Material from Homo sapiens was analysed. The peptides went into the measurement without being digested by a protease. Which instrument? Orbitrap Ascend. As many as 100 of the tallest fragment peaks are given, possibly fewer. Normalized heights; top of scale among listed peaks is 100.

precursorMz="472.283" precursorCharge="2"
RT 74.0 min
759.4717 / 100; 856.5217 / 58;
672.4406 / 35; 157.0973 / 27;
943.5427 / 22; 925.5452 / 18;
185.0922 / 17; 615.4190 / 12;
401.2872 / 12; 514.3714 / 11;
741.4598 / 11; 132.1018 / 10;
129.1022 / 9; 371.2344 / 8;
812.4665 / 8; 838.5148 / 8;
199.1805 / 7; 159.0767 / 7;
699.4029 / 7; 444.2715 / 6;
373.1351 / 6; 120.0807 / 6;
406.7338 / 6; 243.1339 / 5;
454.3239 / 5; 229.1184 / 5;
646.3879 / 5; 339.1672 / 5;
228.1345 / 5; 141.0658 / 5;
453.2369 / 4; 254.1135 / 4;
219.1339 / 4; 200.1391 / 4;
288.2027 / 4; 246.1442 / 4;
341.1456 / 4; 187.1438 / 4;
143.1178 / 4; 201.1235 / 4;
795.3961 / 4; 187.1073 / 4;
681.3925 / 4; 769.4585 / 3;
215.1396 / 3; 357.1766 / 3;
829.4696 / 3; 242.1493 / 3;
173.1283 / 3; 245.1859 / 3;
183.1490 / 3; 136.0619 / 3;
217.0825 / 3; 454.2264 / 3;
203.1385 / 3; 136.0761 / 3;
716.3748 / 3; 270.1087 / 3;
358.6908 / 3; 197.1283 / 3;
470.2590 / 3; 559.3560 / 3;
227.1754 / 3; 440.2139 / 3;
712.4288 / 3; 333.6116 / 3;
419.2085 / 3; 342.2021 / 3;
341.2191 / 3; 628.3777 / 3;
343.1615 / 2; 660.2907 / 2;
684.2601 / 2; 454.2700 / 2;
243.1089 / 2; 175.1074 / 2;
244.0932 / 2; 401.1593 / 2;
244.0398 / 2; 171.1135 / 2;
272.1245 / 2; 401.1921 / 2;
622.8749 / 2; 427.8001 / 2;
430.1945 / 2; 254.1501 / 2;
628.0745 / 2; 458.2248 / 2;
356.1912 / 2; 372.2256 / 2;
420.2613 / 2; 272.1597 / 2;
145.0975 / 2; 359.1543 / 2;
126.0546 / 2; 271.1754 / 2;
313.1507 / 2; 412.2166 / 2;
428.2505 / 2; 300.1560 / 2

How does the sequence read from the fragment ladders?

The precursor appears at m/z 472.283 with charge 2+; its neutral mass is 942.551 Da.

y ladder, read from the C-terminal end, beginning with water plus a proton (19.018):
y1 132.1018: +113.0840 = L/I
y2 288.2027: +156.1009 = R
y3 401.2872: +113.0845 = L/I
y4 514.3714: +113.0842 = L/I
y5 615.4190: +101.0476 = T
y6 672.4406: +57.0216 = G
y7 759.4717: +87.0311 = S
y8 856.5217: +97.0500 = P
End of the y ladder to MH+: 87.04 = S

b series, read from the N-terminus, starting from a proton (1.007):
b2 185.0922: +184.0849 = a gap that fits P + S (order open)
b3 272.1245: +87.0323 = S
b5 430.1945: +158.0700 = a gap that fits A + S, or G + T (order open)
b? 812.4665: +382.2720 = an unresolved gap
Step from the final b ion to the whole peptide (MH+ - H2O): 113.08 = L/I

Assigned peptide SPSGTILRL, theoretical mass 942.550 Da. These steps cannot tell L from I.

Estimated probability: 99%
Peaks accounted for: 759.4717 y7, 856.5217 y8, 672.4406 y6, 157.0973 a2, 185.0922 b2, 615.4190 y5, 401.2872 y3, 514.3714 y4, 741.4598 y7-H2O, 132.1018 y1, 371.2344 y7-H2O²⁺, 812.4665 b8, 838.5148 y8-H2O, 199.1805 internal IL-CO, 159.0767 internal GT, 406.7338 b8²⁺, 141.0658 internal GT-H2O, 254.1135 b3-H2O, 288.2027 y2, 187.1438 internal TI-CO, 215.1396 internal TI, 197.1283 internal TI-H2O, 227.1754 internal IL, 343.1615 internal PSGT, 272.1245 b3, 430.1945 b5, 254.1501 internal GTI-H2O, 272.1597 internal GTI, 271.1754 y2-NH3